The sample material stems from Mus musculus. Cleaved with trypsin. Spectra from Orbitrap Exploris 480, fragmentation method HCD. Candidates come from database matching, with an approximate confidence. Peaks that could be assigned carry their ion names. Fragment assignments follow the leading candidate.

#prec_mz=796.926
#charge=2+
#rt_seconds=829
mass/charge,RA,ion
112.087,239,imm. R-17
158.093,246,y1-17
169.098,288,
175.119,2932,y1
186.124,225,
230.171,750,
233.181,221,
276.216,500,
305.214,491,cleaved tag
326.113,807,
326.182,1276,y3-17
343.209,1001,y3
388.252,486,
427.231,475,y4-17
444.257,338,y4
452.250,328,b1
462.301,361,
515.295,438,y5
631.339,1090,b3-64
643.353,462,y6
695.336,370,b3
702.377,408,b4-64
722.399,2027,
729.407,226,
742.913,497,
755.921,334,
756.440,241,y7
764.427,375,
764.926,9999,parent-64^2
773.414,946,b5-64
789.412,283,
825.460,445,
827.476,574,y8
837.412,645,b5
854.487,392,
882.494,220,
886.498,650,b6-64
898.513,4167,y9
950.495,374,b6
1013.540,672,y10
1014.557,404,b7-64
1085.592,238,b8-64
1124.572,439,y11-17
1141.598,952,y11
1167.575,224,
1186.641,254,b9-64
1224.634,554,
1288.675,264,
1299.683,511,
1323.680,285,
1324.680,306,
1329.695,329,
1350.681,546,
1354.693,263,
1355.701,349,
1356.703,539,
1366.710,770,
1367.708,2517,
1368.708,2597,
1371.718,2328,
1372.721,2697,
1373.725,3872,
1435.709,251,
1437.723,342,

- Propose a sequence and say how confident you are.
  1. (+304.21)-M(+15.99)QDAAIQATPAR (0.99)

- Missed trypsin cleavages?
  Zero.

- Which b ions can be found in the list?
  b1, b3, b5 and b6.

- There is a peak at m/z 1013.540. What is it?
  That peak, m/z 1013.540, is y10: the last 10 residues (DAAIQATPAR), charge 1+.